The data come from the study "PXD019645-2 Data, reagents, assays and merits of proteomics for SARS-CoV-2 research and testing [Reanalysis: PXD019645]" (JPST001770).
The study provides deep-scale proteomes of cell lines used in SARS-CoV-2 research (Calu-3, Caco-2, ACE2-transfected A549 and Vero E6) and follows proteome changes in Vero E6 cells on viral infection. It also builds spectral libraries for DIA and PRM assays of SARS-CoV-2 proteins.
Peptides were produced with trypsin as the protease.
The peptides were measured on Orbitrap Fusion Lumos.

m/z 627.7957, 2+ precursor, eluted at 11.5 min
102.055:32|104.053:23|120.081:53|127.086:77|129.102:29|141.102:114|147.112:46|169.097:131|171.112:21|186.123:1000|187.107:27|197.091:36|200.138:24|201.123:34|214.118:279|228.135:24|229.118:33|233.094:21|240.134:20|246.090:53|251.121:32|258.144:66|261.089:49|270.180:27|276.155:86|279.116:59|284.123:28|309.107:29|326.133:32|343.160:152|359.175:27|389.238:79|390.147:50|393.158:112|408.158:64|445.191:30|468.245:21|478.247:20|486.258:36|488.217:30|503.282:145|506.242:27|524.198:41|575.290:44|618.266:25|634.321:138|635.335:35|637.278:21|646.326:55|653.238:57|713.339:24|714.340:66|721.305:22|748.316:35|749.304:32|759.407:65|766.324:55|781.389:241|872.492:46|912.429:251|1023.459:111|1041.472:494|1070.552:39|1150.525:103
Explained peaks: y1+ (147.112); y2+ (276.155); y3+ (389.238); y4+ (503.282); y5+ (634.321); y6+ (781.389); y7+ (912.429); y8+ (1041.472); b2+ (214.118); b3+ (343.160); y1-H2O+ (129.102); y2-H2O+ (258.144); y4-NH3+ (486.258); y8-H2O+ (1023.459); b2-NH3+ (197.091); b3-NH3+ (326.133); a2+ (186.123); int. NI-CO (200.138); int. VE-CO (201.123); int. NI (228.135); int. VE (229.118); int. EM-CO (233.094); int. MN (246.090); int. MF-CO (251.121); int. EM (261.089); int. MF (279.116); int. MNI (359.175); int. EMF-H2O (390.147); int. FMN (393.158); int. EMF (408.158); int. MNIE (488.217); int. FMNI (506.242); int. MFMN (524.198); imm E (102.055); imm M (104.053); imm F (120.081)
Putative peptide: NVEMFMNIEK (prob. 99%)
Theoretical neutral mass: 1253.5784 Da
Mass error: -1.3 ppm
Cleavages seen: 8 of 9
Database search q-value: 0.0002